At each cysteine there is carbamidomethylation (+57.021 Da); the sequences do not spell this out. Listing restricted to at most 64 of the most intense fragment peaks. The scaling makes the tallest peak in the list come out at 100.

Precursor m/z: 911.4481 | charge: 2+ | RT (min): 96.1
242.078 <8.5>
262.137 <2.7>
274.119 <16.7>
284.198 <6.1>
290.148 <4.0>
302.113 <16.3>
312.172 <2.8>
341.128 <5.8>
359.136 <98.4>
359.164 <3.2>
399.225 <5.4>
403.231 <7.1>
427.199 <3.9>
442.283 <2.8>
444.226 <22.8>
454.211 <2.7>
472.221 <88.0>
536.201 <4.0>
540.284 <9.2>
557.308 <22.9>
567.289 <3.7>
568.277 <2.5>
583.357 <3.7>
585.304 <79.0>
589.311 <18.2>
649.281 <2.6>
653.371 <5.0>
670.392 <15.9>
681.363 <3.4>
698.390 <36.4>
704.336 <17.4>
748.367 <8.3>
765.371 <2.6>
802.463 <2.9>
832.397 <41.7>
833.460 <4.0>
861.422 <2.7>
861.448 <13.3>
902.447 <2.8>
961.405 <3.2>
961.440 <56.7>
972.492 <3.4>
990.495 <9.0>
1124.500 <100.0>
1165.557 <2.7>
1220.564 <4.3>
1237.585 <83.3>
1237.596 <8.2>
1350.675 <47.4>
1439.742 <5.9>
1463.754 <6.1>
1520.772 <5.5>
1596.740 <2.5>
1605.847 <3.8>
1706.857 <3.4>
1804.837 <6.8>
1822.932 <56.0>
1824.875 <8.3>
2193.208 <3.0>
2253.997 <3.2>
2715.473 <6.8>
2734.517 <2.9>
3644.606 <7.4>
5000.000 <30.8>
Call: DWGLILYEQDWLDR - 99%
Matched intensity: 79%
Assignments:
274.12,a2
284.20,GLI internal
290.15,y2
302.11,b2
341.13,b3-H2O
359.14,b3
403.23,y3
444.23,a4
454.21,b4-H2O
472.22,b4
536.20,YEQD internal
557.31,a5
567.29,b5-H2O
585.30,b5
589.31,y4
670.39,a6
698.39,b6
704.34,y5
832.40,y6
833.46,a7
861.45,b7
902.45,precursor-H2O 2+
961.44,y7
972.49,b8-H2O
990.50,b8
1124.50,y8
1220.56,y9-NH3
1237.59,y9
1350.68,y10
1463.75,y11
1520.77,y12
1706.86,y13

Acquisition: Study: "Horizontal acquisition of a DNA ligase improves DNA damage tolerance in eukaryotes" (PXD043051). Species: Adineta vaga. Sample details: material: whole animal soluble protein extract. Protease used: trypsin. Instrument: timsTOF Pro.